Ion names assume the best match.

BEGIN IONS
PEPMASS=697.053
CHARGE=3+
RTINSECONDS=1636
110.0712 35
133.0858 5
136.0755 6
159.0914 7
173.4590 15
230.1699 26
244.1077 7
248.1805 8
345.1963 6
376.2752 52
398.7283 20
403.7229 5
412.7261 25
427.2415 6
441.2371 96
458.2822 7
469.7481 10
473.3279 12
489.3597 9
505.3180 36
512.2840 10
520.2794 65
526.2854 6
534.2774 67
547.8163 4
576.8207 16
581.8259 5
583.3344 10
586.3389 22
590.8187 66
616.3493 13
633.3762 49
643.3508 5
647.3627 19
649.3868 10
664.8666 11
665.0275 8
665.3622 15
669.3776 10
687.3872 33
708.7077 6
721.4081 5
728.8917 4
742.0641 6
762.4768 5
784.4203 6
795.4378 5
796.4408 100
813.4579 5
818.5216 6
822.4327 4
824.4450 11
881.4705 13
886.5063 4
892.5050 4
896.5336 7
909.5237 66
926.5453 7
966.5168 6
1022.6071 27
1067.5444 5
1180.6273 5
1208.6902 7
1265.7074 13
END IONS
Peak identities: y4+ (796.4408) | b6++ (441.2371) | b7++ (534.2774) | b8++ (590.8187) | y5+ (909.5237) | y1+ (376.2752) | y3+ (633.3762) | y2+ (505.3180) | immonium H (110.0712) | b4+ (687.3872) | y6+ (1022.6071) | whole tag (230.1699) | b5++ (412.7261) | b3+ (586.3389) | b9++ (647.3627) | y8+ (1265.7074) | b6+ (881.4705) | y3-NH3+ (616.3493) | b5+ (824.4450) | b4-H2O+ (669.3776) | GW internal (244.1077) | y7+ (1208.6902) | b2+ (458.2822) | immonium W (159.0914) | b1+ (345.1963) | immonium Y (136.0755) | b5-H2O++ (403.7229) | b8+ (1180.6273) | b7+ (1067.5444) | y5-NH3+ (892.5050) | b10++ (728.8917)
Rank 1: (tmt)-DLQTHGWLLYQEK(tmt)
ID confidence: 99%
Mods: a TMT 6/10/11-plex tag on the N-terminus and a TMT 6/10/11-plex tag on K13; Elemental formula: C91[13C]8H151N21[15N]2O26; Calculated monoisotopic mass: 2088.1410 Da; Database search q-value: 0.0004; Protein's organism: Homo sapiens

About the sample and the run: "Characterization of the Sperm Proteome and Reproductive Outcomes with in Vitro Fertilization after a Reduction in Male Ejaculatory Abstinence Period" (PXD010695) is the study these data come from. The specimen is from Homo sapiens. Proteins were subjected to digestion with trypsin. Fragmentation by HCD; spectra measured on Orbitrap Fusion.